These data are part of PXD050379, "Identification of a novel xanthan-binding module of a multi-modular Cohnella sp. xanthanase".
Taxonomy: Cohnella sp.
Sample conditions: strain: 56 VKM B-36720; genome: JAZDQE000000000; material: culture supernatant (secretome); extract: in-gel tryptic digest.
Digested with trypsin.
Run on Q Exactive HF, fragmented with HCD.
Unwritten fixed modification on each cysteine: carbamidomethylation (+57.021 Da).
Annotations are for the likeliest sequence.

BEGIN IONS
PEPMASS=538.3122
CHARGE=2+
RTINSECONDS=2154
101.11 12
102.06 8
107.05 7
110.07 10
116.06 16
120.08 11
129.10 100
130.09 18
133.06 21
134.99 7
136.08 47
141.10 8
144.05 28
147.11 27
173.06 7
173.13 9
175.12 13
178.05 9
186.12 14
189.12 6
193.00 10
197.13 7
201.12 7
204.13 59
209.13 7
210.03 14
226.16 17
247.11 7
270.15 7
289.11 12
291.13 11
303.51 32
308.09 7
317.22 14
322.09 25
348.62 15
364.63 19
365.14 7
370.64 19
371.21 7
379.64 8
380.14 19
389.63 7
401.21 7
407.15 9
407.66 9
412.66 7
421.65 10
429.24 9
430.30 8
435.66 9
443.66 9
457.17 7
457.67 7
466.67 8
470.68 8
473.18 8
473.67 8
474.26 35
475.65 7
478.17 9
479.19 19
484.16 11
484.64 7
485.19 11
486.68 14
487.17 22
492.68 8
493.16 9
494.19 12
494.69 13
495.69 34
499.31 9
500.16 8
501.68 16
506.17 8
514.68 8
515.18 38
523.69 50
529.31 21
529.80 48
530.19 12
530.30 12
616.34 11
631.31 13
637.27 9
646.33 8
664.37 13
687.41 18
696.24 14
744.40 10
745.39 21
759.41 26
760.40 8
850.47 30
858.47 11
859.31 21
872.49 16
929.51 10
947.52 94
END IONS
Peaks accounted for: {"147.11": "y1+ +K", "204.13": "y2+ +G", "317.22": "y3+ +L", "430.30": "y4+ +L", "687.41": "y6+ +EQ", "850.47": "y7+ +Y", "947.52": "y8+ +P", "474.26": "y8++", "226.16": "b2+ +KP", "646.33": "b5+ +YEQ", "759.41": "b6+ +L", "872.49": "b7+ +L", "929.51": "b8+ +G", "129.10": "y1-H2O+", "130.09": "y1-NH3+", "186.12": "y2-H2O+", "209.13": "b2-NH3+", "371.21": "b3-H2O+", "101.11": "a1+", "529.31": "precursor-H2O++", "529.80": "precursor-NH3++", "631.31": "internal PYEQL", "744.40": "internal PYEQLL", "102.06": "imm E", "136.08": "imm Y"}
Rank 1: KPYEQLLGK
Reliability: 99%
Modifications: none | Error: +2.3 ppm | Intensity explained: 41% | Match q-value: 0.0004 | Protein: LTA synthase family protein (KB449_17475, A0ABT6TIU6) | Neutral mass: 1074.610 Da | Residues the ladder does not order: E4-Q5